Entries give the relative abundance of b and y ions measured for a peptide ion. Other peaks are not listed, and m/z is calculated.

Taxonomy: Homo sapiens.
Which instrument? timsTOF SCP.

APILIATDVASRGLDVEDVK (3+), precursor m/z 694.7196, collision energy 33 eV
246.181 70 y2+
282.181 100 b3+
395.265 80 b4+
490.251 63 y4+
508.349 34 b5+
559.296 68 y10++
579.386 68 b6+
589.319 57 y5+
644.349 85 y12++
701.862 72 y13++
704.346 41 y6+
752.386 46 y14++
787.905 61 y15++
795.461 47 b8+
844.447 71 y16++
861.475 56 b17++
900.989 39 y17++
957.531 100 y18++
1188.622 7 y11+

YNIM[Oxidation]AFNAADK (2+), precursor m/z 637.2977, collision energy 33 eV
262.140 98 y2+
278.114 82 b2+
333.177 46 y3+
391.198 61 b3+
404.214 100 y4+
518.257 61 y5+
538.233 18 b4+
665.325 78 y6+
736.362 53 y7+
870.381 81 b7+
883.398 53 y8+
996.482 69 y9+

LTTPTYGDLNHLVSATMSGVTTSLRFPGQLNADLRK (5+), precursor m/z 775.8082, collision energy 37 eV
358.706 87 y6++
416.298 50 y3+
602.362 18 y5+
716.405 70 y6+
829.489 43 y7+
987.050 100 y18++
1030.566 65 y19++
1146.610 59 y21++

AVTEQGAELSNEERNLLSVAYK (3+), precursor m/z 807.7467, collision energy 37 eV
401.203 59 b4+
454.266 69 y8++
529.262 63 b5+
567.314 100 y5+
586.283 36 b6+
718.381 23 y12++
761.897 65 y13++
786.363 79 b8+
793.482 35 y7+
882.960 55 y15++
918.479 53 y16++
946.989 90 y17++
1011.019 81 y18++
1075.540 67 y19++
1126.064 49 y20++

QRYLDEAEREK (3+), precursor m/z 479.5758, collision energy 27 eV
381.193 58 y6++
432.257 46 y3+
561.299 95 y4+
561.314 43 b4+
632.336 41 y5+
654.831 86 y10++
676.341 100 b5+
761.379 9 y6+
805.384 29 b6+
876.406 52 y7+
1005.464 56 b8+

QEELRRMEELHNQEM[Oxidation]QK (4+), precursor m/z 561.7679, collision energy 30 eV
522.251 33 y8++
536.764 40 b8++
551.249 40 y4+
601.285 100 b9++
651.293 79 y10++
657.827 53 b10++
679.308 47 y5+
716.813 47 y11++
726.357 43 b11++
783.378 43 b12++
793.351 57 y6+
911.929 49 b14++

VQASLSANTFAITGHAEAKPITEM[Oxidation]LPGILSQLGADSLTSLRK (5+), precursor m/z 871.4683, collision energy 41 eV
228.134 57 b2+
299.171 42 b3+
386.203 100 b4+
524.293 63 y10++
604.378 35 y5+
644.865 64 y12++
657.357 50 b7+
717.462 43 y6+
804.494 81 y7+
849.926 49 b17++
919.521 54 y8+
990.558 52 y9+
1047.579 35 y10+

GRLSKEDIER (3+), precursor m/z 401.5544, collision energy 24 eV
304.162 49 y2+
327.214 48 b3+
336.195 97 b6++
393.709 89 b7++
414.246 44 b4+
417.246 45 y3+
450.251 88 b8++
514.772 100 b9++
532.273 94 y4+
542.341 47 b5+
661.315 81 y5+
671.383 55 b6+
786.410 25 b7+

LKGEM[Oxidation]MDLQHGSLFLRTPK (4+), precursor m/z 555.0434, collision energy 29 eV
345.213 62 y3+
411.180 56 b7++
428.250 33 b4+
481.295 58 y8++
501.314 51 y4+
509.806 44 y9++
575.286 56 b5+
578.335 58 y10++
614.398 100 y5+
642.365 56 y11++
672.308 64 b12++
698.907 40 y12++
706.326 66 b6+
756.420 33 y13++
761.467 59 y6+
821.353 16 b7+
821.940 45 y14++
874.551 41 y7+
895.458 49 y15++
961.583 5 y8+
1018.604 42 y9+
1155.663 37 y10+